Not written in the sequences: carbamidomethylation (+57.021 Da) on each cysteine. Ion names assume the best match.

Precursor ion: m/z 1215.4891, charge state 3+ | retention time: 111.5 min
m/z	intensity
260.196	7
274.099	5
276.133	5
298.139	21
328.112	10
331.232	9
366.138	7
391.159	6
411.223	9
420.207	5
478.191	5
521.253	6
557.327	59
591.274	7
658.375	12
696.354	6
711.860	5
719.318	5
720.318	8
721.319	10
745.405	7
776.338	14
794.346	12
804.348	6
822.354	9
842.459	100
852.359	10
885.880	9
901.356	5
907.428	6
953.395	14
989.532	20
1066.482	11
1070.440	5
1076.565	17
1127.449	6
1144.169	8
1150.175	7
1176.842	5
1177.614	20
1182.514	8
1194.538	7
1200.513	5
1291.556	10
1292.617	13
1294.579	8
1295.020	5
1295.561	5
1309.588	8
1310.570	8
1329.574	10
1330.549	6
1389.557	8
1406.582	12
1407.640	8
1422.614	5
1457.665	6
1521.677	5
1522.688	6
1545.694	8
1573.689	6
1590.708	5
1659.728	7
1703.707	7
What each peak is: [(260.196, "y2 +IK"), (331.232, "y3 +A"), (557.327, "y5 +PE"), (658.375, "y6 +T"), (745.405, "y7 +S"), (842.459, "y8 +P"), (989.532, "y9 +F"), (1076.565, "y10 +S"), (1177.614, "y11 +T"), (1292.617, "y12 +D"), (1407.640, "y13 +D"), (276.133, "b3 +GFA"), (391.159, "b4 +D"), (478.191, "b5 +S"), (591.274, "b6 +L"), (720.318, "b7 +E"), (1200.513, "b11"), (1329.574, "b12 +E"), (1457.665, "b13 +K"), (1590.708, "y15-H3PO4"), (1389.557, "y24-H2O^2"), (885.880, "b16-H3PO4^2"), (298.139, "int. PEA"), (411.223, "int. PEAI"), (721.319, "b7+i")]
Peptide: GFADSLEQTNHEKDS(+79.97)ESS(+79.97)NDDTSFPSTPEAIK with an M+1 precursor, probability 35%; GFADSLEQTNHEKDS(+79.97)ES(+79.97)SNDDTSFPSTPEAIK with an M+1 precursor, probability 30%; GFADSLEQTNHEKDSES(+79.97)S(+79.97)NDDTSFPSTPEAIK with an M+1 precursor, probability 15%; GFADSLEQTNHEKDSES(+79.97)S(+79.97)N(+0.98)DDTSFPSTPEAIK, probability 10%

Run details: The study's record names Macaca mulatta and Rattus norvegicus. Experimental condition: material: dorsolateral prefrontal cortex; time: 19.5 years of age; age group: aged, low tau phosphorylation; extract: heat-stable fraction, TiO2 phosphopeptide enrichment. The sample was digested using trypsin. Which instrument? Q Exactive.